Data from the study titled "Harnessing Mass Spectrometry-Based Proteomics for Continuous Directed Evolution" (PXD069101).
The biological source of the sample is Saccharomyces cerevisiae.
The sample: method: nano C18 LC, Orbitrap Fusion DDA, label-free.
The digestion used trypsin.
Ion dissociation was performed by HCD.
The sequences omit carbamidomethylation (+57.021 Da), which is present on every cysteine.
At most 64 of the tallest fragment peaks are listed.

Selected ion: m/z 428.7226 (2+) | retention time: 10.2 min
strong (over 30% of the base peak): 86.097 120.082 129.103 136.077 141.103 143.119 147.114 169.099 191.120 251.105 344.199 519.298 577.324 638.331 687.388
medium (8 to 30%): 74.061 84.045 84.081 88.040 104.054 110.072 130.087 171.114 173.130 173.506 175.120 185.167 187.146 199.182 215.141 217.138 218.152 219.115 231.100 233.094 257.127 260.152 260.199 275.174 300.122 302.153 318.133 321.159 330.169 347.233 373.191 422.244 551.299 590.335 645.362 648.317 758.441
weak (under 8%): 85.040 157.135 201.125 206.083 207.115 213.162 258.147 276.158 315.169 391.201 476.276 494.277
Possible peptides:
1) AFSGGVYR (prob. 0.98)
Modified residues: none | Mass error: +7.9 ppm | Explained intensity: 25% | Backbone bonds with an ion: 4 of 7 | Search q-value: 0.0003 | Protein's organism: Saccharomyces cerevisiae | Observed mass: 855.431 Da | Order taken from the database: A1-F2, G5-Y7
Interpreted peaks: y1 175.120, y4 494.277, y5 551.299, y6 638.331, b2 219.115, y2-NH3 321.159, a2 191.120, imm F 120.082, imm Y 136.077